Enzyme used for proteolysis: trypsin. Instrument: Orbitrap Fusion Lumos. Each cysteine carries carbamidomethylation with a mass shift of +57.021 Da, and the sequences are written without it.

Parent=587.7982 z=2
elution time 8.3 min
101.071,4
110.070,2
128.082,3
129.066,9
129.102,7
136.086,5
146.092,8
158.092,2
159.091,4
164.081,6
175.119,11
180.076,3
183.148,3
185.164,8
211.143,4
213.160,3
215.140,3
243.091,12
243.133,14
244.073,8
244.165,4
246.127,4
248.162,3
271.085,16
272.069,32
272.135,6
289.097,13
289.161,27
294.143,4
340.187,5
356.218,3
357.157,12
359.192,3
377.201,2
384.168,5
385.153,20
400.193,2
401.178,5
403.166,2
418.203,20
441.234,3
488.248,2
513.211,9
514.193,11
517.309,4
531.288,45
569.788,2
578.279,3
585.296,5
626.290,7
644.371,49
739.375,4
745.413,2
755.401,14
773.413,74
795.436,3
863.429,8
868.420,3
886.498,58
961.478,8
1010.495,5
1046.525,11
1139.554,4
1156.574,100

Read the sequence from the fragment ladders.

At charge 2+, a precursor m/z of 587.7982 gives a neutral mass of 1173.582 Da.

y ions in order from the C-terminus, measured from water plus a proton (19.018):
y1 175.119: +156.101 = R
y2 289.161: +114.042 = N
y3 418.203: +129.042 = E
y4 531.288: +113.085 = L/I
y5 644.371: +113.083 = L/I
y6 773.413: +129.042 = E
y7 886.498: +113.085 = L/I
y8 1046.525: +160.027 = C(+57.02)
Delta (MH+ - last y): 128.06 = Q

The peptide in the match is QCIEIIENR, at 1173.581 Da by calculation. These steps cannot tell L from I.

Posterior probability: 99%
Peak assignments:
ion	m/z
y1	175.119
y2	289.161
y3	418.203
y4	531.288
y5	644.371
y6	773.413
y7	886.498
y8	1046.525
b2	289.097
y1-17	158.092
y2-17	272.135
y3-18	400.193
y3-17	401.178
y6-18	755.401
b2-18	271.085
b2-17	272.069
b3-18	384.168
b3-17	385.153
b4-18	513.211
b4-17	514.193
b5-18	626.290
b6-18	739.375
b7-18	868.420
a1	101.071
int IE-28	215.140
int IE	243.133
int IEI	356.218
int CIE	403.166